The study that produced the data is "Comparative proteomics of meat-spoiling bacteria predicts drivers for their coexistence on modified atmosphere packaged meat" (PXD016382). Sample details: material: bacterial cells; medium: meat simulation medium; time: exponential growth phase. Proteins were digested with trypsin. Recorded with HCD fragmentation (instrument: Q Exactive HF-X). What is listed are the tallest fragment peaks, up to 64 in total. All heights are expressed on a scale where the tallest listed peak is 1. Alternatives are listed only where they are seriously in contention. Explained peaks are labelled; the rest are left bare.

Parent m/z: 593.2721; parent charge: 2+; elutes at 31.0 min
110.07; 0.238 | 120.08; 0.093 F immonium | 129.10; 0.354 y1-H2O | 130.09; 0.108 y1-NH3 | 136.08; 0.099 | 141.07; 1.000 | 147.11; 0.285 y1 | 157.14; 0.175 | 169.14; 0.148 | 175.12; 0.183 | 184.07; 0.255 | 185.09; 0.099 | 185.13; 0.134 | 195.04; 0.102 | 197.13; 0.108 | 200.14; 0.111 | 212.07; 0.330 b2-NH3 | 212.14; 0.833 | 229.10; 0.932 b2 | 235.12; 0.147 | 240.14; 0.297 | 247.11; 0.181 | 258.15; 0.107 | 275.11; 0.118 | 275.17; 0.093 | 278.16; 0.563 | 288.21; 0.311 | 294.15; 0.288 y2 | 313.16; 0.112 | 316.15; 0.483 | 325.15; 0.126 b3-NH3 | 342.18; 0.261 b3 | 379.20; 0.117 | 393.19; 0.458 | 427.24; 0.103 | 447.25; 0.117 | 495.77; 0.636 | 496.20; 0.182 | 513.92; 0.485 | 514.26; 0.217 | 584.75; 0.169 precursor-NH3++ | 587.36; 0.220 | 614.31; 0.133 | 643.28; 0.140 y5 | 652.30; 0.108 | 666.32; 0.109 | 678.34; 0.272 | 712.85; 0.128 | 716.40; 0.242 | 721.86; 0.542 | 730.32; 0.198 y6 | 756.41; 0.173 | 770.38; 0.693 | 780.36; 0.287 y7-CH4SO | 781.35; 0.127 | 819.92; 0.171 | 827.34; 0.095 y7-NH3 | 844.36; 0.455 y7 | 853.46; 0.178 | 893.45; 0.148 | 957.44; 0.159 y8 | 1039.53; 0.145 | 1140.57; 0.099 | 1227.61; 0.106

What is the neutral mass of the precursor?
Evaluating 2 × (m/z − 1.00728) gives 1184.530 Da.

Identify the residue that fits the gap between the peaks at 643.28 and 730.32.
The gap comes to 87.04. The residue that fits is serine (S), residue mass 87.03.

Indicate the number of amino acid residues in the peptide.
Number of residues: 10.

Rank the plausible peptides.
{"NNINSFSDM[Oxidation]K": "confident"}

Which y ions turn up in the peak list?
y1, y2, y5, y6, y7 and y8.

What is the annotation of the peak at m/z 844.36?
m/z 844.36 is assigned as y7, that is, the last 7 residues (NSFSDMK), charge 1+.

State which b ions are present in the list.
b2 and b3.